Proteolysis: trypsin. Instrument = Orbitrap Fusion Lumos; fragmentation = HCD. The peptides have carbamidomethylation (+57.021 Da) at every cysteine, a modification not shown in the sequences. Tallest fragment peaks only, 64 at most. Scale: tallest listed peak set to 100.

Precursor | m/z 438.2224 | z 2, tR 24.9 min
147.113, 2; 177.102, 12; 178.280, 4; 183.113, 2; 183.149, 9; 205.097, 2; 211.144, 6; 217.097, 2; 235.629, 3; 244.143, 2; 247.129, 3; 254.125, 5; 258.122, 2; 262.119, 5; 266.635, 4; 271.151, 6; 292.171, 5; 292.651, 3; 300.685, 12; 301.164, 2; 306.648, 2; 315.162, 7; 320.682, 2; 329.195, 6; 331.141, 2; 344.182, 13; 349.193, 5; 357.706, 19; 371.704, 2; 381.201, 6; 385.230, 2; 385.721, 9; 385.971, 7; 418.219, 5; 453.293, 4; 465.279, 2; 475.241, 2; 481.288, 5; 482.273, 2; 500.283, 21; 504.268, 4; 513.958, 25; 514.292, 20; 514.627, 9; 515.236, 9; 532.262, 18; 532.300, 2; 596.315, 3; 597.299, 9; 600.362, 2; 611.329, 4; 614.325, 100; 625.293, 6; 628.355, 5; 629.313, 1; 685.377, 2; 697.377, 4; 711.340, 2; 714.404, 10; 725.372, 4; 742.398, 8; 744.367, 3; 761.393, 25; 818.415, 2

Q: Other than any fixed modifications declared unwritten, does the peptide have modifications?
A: No modification to report.

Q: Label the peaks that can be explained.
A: 614.33 (y5), 761.39 (y6), 500.28 (y4), 532.26 (b5), 344.18 (y3), 177.10 (internal GF-CO), 714.40 (a7), 515.24 (b5-NH3), 597.30 (y5-NH3), 183.15 (internal PL-CO), 742.40 (b7), 315.16 (b6++), 211.14 (internal PL), 271.15 (internal NR), 381.20 (y6++), 418.22 (internal FNR), 262.12 (b3), 481.29 (internal NRPL), 504.27 (a5), 266.64 (b5++), 725.37 (b7-NH3), 744.37 (y6-NH3), 596.32 (y5-H2O), 247.13 (y2), 475.24 (internal GFNR), 371.70 (b7++), 258.12 (b5-NH3++), 818.42 (y7), 306.65 (b6-NH3++), 205.10 (internal GF), 482.27 (y4-H2O), 629.31 (b6)

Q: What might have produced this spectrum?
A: GGFNRPLD (confidence 0.99)

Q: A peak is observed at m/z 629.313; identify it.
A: That's b6 at m/z 629.313, in other words the first 6 residues (GGFNRP), charge 1+.

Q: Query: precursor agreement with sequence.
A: The theoretical m/z is 438.2221, which gives an error of +0.6 ppm.

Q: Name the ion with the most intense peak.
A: That peak, m/z 614.325, is y5: the last 5 residues (NRPLD), charge 1+.

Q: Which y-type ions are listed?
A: y2, y3, y4, y5, y6 and y7.